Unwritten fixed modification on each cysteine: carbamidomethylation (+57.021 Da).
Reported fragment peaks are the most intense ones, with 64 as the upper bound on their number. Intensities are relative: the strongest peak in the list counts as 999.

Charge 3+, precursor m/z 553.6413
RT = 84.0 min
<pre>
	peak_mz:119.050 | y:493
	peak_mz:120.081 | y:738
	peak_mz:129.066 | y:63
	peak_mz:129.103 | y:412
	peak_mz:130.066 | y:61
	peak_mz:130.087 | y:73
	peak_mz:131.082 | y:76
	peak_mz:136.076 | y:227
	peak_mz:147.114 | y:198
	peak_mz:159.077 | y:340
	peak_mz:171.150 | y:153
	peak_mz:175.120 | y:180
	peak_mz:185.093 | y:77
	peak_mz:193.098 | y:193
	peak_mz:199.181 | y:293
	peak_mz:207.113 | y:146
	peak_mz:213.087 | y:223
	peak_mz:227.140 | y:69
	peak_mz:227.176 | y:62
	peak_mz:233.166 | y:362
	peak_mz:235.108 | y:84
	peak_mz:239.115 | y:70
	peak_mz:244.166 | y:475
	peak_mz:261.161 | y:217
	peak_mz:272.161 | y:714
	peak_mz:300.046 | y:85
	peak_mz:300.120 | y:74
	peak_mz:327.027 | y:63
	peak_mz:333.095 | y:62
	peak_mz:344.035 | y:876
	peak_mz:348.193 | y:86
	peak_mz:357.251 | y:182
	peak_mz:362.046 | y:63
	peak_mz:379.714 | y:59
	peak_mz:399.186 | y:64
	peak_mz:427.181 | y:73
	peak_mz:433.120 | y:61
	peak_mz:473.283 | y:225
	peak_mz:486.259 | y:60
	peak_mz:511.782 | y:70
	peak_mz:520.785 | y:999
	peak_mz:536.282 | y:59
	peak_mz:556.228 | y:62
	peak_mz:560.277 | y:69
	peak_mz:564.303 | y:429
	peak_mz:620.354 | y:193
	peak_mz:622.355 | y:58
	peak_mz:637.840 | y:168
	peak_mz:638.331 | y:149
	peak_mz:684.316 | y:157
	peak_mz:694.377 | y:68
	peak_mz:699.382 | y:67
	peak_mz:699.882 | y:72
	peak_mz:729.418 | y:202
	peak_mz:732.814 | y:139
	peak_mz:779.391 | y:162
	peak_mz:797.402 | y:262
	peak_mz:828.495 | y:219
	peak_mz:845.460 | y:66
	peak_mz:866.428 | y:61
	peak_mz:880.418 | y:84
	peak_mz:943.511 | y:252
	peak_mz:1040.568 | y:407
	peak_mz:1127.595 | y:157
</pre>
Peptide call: TGLLFSPDVDEKLPK
How sure: very high, 99%
Elemental formula: C76H123N17O24 | Theoretical neutral mass: 1657.8927 Da | Mass error: +5.6 ppm | Matched intensity: 64% | Backbone bonds with an ion: 11 of 14 | Protein's organism: Homo sapiens | Stretches of unproven order: T1-G2, D10-K12
Assigned peaks:
147.11 y1 +K
244.17 y2 +P
357.25 y3 +L
729.42 y6 +DEK
828.50 y7 +V
943.51 y8 +D
1040.57 y9 +P
520.79 y9++
1127.60 y10 +S
564.30 y10++
637.84 y11++ +F
694.38 y12++ +L
159.08 b2 +TG
272.16 b3 +L
129.10 y1-H2O
130.09 y1-NH3
227.14 y2-NH3
511.78 y9-H2O++
131.08 a2
185.09 internal SP
199.18 internal LL-CO
207.11 internal FS-CO
213.09 internal PD
227.18 internal LL
233.17 internal LF-CO
235.11 internal FS
261.16 internal LF
300.12 internal SPD
348.19 internal LFS
399.19 internal SPDV
427.18 internal PDVD
486.26 internal DEKL
556.23 internal PDVDE
120.08 Imm-F

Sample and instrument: The sample was sourced from Homo sapiens. Digestion was done with trypsin. Ions fragmented via HCD.